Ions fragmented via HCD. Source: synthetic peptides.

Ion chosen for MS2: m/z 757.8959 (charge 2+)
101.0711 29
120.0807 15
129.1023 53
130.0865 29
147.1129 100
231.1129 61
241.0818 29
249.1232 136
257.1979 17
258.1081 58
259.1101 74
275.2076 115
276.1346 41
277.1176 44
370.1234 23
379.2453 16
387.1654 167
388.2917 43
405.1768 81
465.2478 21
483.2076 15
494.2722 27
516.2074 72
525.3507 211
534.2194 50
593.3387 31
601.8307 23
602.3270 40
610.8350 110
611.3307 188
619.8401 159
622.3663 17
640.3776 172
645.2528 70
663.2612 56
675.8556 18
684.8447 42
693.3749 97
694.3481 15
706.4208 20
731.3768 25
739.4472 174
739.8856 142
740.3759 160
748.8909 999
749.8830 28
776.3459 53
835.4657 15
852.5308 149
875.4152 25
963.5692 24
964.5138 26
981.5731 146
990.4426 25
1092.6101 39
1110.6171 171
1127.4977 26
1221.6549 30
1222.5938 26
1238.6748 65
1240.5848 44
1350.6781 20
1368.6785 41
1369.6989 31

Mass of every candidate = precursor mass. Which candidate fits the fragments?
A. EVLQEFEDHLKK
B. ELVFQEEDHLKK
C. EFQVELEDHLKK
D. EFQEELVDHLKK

D, sequence EFQEELVDHLKK.

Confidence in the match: 0.99
Annotation: 147.11 [y1 +K], 275.21 [y2 +K], 388.29 [y3 +L], 525.35 [y4 +H], 640.38 [y5 +D], 739.45 [y6 +V], 852.53 [y7 +L], 981.57 [y8 +E], 1110.62 [y9 +E], 1238.67 [y10 +Q], 619.84 [y10^2+], 693.37 [y11^2+ +F], 277.12 [b2 +EF], 405.18 [b3 +Q], 534.22 [b4 +E], 663.26 [b5 +E], 776.35 [b6 +L], 875.42 [b7 +V], 990.44 [b8 +D], 1127.50 [b9 +H], 1240.58 [b10 +L], 1368.68 [b11 +K], 684.84 [b11^2+], 129.10 [y1-18], 130.09 [y1-17], 257.20 [y2-18], 622.37 [y5-18], 963.57 [y8-18], 1092.61 [y9-18], 1221.65 [y10-17], 610.84 [y10-18^2+], 611.33 [y10-17^2+], 259.11 [b2-18], 387.17 [b3-18], 516.21 [b4-18], 645.25 [b5-18], 1350.68 [b11-18], 249.12 [a2], 748.89 [parent-18^2+], 258.11 [int(QE)], 276.13 [int(FQ)], 379.25 [int(HLK)], 465.25 [int(LVDH)], 494.27 [int(DHLK)], 101.07 [imm. Q], 120.08 [imm. F]